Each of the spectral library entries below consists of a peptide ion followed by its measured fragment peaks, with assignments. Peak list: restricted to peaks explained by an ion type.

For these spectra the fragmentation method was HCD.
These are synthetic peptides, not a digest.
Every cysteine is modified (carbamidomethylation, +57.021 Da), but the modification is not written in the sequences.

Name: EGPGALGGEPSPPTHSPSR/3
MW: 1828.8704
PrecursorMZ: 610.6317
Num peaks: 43
155.082 2 GP internal
187.071 3 b2
226.119 3 PGA internal
244.092 3 GGE internal
266.112 5 b3-H2O
283.141 3 GPGA internal
323.135 25 b4-H2O
339.203 4 PGAL internal
341.145 3 b4
357.178 4 LGGE internal
359.204 4 y3
384.188 3 a5
394.172 42 b5-H2O
396.225 3 PGALG internal
412.184 11 b5
439.728 46 y8^2
446.232 5 y4
507.258 10 b6-H2O
522.765 7 y10-H2O^2
525.265 9 b6
531.770 42 y10^2
548.610 62 y17^3
564.279 5 b7-H2O
567.616 9 y18^3
582.284 4 b7
583.293 5 y5
587.286 5 y11-H2O^2
596.292 3 y11^2
604.625 8 p-H2O^3
624.802 15 y12^2
644.308 9 y13-H2O^2
653.314 100 y13^2
700.855 5 y14-H2O^2
701.345 4 y14-NH3^2
709.856 75 y14^2
745.372 10 y15^2
768.356 3 b9
773.885 9 y16^2
781.389 7 y7
822.404 5 y17^2
878.448 12 y8
952.435 3 b11
1062.535 10 y10
Assignment confidence: 0.99

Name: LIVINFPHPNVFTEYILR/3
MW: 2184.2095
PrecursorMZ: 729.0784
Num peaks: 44
110.071 3 imm(H)
120.081 4 imm(F)
136.076 2 imm(Y)
175.119 6 y1
185.165 14 IV-CO internal
199.181 100 a2
207.124 10 PH-CO internal
212.103 2 PN internal
213.160 9 IV internal
227.176 58 b2
228.136 5 IN internal
234.123 4 NF-CO internal
235.119 26 PH internal
262.120 3 NF internal
326.244 13 b3
327.203 17 VIN internal
359.172 1 NFP internal
375.204 3 INF internal
382.188 3 FPH internal
401.290 1 y3
496.229 4 NFPH internal
564.355 5 y4
626.339 6 y10^2
685.860 4 y11-H2O^2
693.391 3 y5
694.867 10 y11^2
734.890 2 y12-NH3^2
743.397 31 y12^2
794.443 5 y6
816.931 12 y13^2
865.442 4 y14-NH3^2
865.938 5 y14-NH3^2 13C
873.952 28 y14^2
921.981 3 y15-NH3^2
930.496 36 y15^2
941.509 7 y7
971.521 5 y16-NH3^2
980.030 78 y16^2
1036.561 4 y17^2
1040.583 4 y8
1154.618 4 y9
1251.674 60 y10
1388.726 7 y11
1485.789 17 y12
Assignment confidence: 0.99